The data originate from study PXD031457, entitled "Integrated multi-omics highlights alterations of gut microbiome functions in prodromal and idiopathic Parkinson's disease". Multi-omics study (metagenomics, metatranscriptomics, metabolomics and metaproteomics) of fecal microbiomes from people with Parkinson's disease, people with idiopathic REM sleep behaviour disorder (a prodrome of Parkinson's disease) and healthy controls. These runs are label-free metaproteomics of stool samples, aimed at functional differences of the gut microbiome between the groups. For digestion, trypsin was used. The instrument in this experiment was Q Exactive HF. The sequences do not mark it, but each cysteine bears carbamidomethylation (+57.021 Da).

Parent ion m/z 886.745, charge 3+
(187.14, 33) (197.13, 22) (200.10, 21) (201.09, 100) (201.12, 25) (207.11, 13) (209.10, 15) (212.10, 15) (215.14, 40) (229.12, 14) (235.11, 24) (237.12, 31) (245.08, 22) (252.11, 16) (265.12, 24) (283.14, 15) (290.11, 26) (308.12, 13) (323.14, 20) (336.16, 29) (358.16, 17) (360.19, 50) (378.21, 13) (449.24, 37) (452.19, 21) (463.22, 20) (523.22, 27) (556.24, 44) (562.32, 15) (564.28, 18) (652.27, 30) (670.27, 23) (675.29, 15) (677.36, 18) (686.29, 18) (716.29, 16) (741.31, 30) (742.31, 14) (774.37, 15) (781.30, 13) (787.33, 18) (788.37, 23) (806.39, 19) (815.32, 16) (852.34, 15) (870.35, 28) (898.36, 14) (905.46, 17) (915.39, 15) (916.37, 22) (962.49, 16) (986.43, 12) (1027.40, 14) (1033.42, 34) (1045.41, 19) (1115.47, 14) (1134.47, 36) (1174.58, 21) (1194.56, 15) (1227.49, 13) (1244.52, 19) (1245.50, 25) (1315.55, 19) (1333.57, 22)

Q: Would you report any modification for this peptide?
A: No, none to report.

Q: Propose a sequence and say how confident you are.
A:
1. LTYALDEVGYSIAQTYEANHAEEA | high, 99%

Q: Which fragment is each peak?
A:
y5 556.24
y6 670.27
y7 741.31
y8 870.35
y9 1033.42
y10 1134.47
y12 1333.57
b2 215.14
b3 378.21
b4 449.24
b5 562.32
b6 677.36
b7 806.39
b8 905.46
b9 962.49
y2-H2O 201.09
y6-H2O 652.27
y8-H2O 852.34
y11-H2O 1244.52
y11-NH3 1245.50
y12-H2O 1315.55
b2-H2O 197.13
b3-H2O 360.19
b7-H2O 788.37
b11-H2O 1194.56
a2 187.14
AQ internal 200.10
SI internal 201.12
YA-CO internal 207.11
HA internal 209.10
LD internal 229.12
YA internal 235.11
TY-CO internal 237.12
DE internal 245.08
NH internal 252.11
TY internal 265.12
GYS-H2O internal 290.11
GYS internal 308.12
ANH internal 323.14
TYA internal 336.16
LDE internal 358.16
EANH internal 452.19
YALD internal 463.22

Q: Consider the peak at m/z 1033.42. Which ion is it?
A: Peak m/z 1033.42 -> y9: the last 9 residues (YEANHAEEA), charge 1+.

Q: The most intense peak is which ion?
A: It is y2-H2O at m/z 201.09: the last 2 residues (EA), charge 1+ after loss of water.

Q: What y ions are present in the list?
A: y5, y6, y7, y8, y9, y10 and y12.

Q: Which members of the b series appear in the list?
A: b2, b3, b4, b5, b6, b7, b8 and b9.